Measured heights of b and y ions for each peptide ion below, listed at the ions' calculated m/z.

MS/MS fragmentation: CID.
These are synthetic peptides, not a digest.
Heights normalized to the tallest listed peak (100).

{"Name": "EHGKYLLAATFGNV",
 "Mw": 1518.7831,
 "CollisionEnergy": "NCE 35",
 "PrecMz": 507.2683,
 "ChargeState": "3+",
 "mz_values": [232.1292, 267.1088, 289.1506, 308.1479, 324.1302, 364.6899, 421.2320, 436.2191, 452.2252, 456.7505, 492.2691, 537.2667, 542.7929, 608.3038, 615.2885, 616.3271, 627.3481, 644.8379, 679.3409, 695.8775, 701.8593, 728.3726, 792.4250, 841.4567, 905.5091, 912.4938, 983.5309, 1084.5786],
 "intensity_values": [1, 1, 1, 1, 1, 1, 2, 1, 1, 1, 8, 1, 5, 1, 1, 12, 1, 11, 1, 1, 100, 1, 1, 1, 1, 1, 1, 1],
 "annotation": ["y(2)", "b(2)", "y(3)", "b(5)^2", "b(3)", "b(6)^2", "b(7)^2", "y(4)", "b(4)", "b(8)^2", "b(9)^2", "y(5)", "b(10)^2", "y(6)", "b(5)", "b(11)^2", "y(12)^2", "b(12)^2", "y(7)", "y(13)^2", "b(13)^2", "b(6)", "y(8)", "b(7)", "y(9)", "b(8)", "b(9)", "b(10)"]}

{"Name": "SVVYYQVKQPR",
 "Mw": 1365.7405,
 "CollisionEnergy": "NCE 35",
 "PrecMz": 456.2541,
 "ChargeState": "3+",
 "mz_values": [175.1190, 187.1077, 264.6663, 272.1717, 286.1761, 314.2005, 378.2298, 400.2303, 449.2395, 459.7614, 484.2660, 528.3253, 541.2931, 590.8273, 612.3028, 627.3937, 640.3615, 740.3614, 755.4523, 839.4298, 918.5156],
 "intensity_values": [1, 7, 1, 1, 2, 1, 1, 1, 1, 1, 1, 1, 14, 100, 1, 1, 1, 1, 1, 1, 1],
 "annotation": ["y(1)", "b(2)", "y(4)^2", "y(2)", "b(3)", "y(5)^2", "y(6)^2", "y(3)", "b(4)", "y(7)^2", "b(8)^2", "y(4)", "y(8)^2", "y(9)^2", "b(5)", "y(5)", "y(10)^2", "b(6)", "y(6)", "b(7)", "y(7)"]}

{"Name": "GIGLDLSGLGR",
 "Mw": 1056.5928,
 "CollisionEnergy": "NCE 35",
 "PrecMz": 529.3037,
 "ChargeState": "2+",
 "mz_values": [171.1128, 175.1190, 228.1343, 232.1404, 245.1426, 341.2183, 345.2245, 359.1981, 402.2459, 415.7402, 444.2509, 456.2453, 489.2780, 500.7929, 569.3293, 602.3621, 656.3614, 713.3828, 717.3890, 826.4669, 830.4730, 883.4883, 887.4945],
 "intensity_values": [11, 2, 14, 18, 1, 22, 7, 1, 45, 2, 28, 21, 59, 3, 28, 36, 21, 5, 100, 16, 10, 4, 65],
 "annotation": ["b(2)", "y(1)", "b(3)", "y(2)", "y(5)^2", "b(4)", "y(3)", "y(7)^2", "y(4)", "y(8)^2", "y(9)^2", "b(5)", "y(5)", "y(10)^2", "b(6)", "y(6)", "b(7)", "b(8)", "y(7)", "b(9)", "y(8)", "b(10)", "y(9)"]}